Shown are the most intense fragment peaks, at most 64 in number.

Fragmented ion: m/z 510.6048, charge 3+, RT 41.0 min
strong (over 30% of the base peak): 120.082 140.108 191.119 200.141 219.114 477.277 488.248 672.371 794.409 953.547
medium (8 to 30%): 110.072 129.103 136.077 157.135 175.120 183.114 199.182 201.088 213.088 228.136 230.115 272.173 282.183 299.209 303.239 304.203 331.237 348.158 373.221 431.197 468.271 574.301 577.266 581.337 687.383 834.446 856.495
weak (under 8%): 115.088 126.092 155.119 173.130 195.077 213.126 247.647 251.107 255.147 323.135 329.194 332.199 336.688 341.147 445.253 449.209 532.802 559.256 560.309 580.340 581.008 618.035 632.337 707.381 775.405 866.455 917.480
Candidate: FAETQPK(prop)K(prop)DTPR
Chance of being right: 90%
Calculated monoisotopic mass: 1528.7886 Da; Precursor error: +2.6 ppm; Intensity explained: 53%; Organism: Homo sapiens; Precursor neutral mass: 1528.793 Da
Labelled peaks: [(120.082, "imm(F)"), (175.120, "y1+"), (191.119, "a2+"), (201.088, "internal AE"), (219.114, "b2+"), (230.115, "internal TQ"), (255.147, "y2-NH3+"), (272.173, "y2+"), (282.183, "internal PK(prop)"), (336.688, "y5++"), (348.158, "b3+"), (373.221, "y3+"), (431.197, "b4-H2O+"), (449.209, "b4+"), (468.271, "y7-H2O++"), (477.277, "y7++"), (488.248, "y4+"), (559.256, "b5-H2O+"), (577.266, "b5+"), (581.337, "internal PK(prop)K(prop)D"), (672.371, "y5+"), (856.495, "y6+"), (953.547, "y7+")]

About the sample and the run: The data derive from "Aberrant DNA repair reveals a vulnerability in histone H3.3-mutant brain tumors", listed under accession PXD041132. The sample analysed here came from Homo sapiens. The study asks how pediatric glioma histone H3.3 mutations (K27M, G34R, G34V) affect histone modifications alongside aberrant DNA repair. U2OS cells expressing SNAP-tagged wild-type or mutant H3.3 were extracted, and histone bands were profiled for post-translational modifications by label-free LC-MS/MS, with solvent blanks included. Sample details: strain: U2OS; material: cells (histone gel bands from total extract). The peptides come from proteins digested with trypsin. The spectra come from Q Exactive HF, and fragmentation was by HCD.